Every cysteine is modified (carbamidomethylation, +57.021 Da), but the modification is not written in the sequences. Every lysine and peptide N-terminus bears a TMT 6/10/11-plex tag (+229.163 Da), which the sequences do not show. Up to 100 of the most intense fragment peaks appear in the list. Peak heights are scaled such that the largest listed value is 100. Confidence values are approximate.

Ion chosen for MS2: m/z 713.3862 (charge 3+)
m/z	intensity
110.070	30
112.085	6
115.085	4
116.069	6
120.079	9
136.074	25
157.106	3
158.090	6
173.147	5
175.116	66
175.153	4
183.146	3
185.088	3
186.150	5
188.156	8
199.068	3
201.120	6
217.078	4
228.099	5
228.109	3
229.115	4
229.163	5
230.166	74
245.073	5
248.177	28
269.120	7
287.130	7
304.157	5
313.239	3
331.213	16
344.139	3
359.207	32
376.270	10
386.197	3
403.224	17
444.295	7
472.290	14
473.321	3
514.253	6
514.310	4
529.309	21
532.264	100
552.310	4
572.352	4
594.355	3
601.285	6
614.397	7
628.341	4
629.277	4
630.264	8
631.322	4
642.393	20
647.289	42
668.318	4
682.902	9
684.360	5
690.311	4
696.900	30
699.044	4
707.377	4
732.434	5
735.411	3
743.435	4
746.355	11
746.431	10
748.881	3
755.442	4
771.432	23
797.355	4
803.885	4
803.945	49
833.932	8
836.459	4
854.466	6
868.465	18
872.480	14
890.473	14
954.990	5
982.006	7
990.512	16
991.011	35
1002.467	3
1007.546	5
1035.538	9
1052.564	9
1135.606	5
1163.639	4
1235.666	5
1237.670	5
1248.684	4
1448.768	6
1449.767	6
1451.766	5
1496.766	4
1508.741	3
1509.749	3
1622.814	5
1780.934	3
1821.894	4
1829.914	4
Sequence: ELGLETYKVN(deam)EVER - 99%
Modified residues: deamidation on N10
Error: -14.2 ppm
Share of listed intensity explained: 68%
Bond coverage: 13 of 13
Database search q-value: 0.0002
Protein's organism: Mus musculus
Neutral mass: 2137.137 Da
Stretches of unproven order: none
What each peak is:
ion	m/z
y(1)	175.116
y(2)	304.157
y(3)	403.224
y(4)	532.264
y(5)	647.289
y(6)	746.355
y(7)^2	552.310
y(9)^2	684.360
y(10)	1496.766
y(10)^2	748.881
y(12)^2	833.932
y(13)^2	890.473
b(1)	359.207
b(2)	472.290
b(3)	529.309
b(4)	642.393
b(5)	771.432
b(6)	872.480
b(7)	1035.538
b(8)^2	696.900
b(9)^2	746.431
b(10)^2	803.945
b(11)^2	868.465
y(1)-18	157.106
y(1)-17	158.090
y(2)-17	287.130
y(3)-17	386.197
y(4)-18	514.253
y(5)-18	629.277
y(5)-17	630.264
b(6)-18	854.466
a(1)	331.213
a(2)	444.295
a(4)	614.397
a(5)	743.435
a(7)	1007.546
precursor-18^3	707.377
int(EV-28)	201.120
int(N(deam)E-28)	217.078
int(EV)	229.115
int(N(deam)E)	245.073
int(VN(deam)E)	344.139
int(KVN(deam))	572.352
int(YKVN(deam))	735.411
imm(R-17)	112.085
imm(Y)	136.074
whole tag	230.166

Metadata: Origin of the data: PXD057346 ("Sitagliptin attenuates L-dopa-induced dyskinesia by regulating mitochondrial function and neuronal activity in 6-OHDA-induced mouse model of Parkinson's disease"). The sample was prepared from Mus musculus. Recorded for this sample: run type: fraction series; material: striatum; mixed conditions: vehicle + L-dopa and sitagliptin + L-dopa; fraction: fraction 09. The enzyme used for digestion was trypsin. The measurements used Orbitrap Exploris 240 as the mass spectrometer and HCD for fragmentation.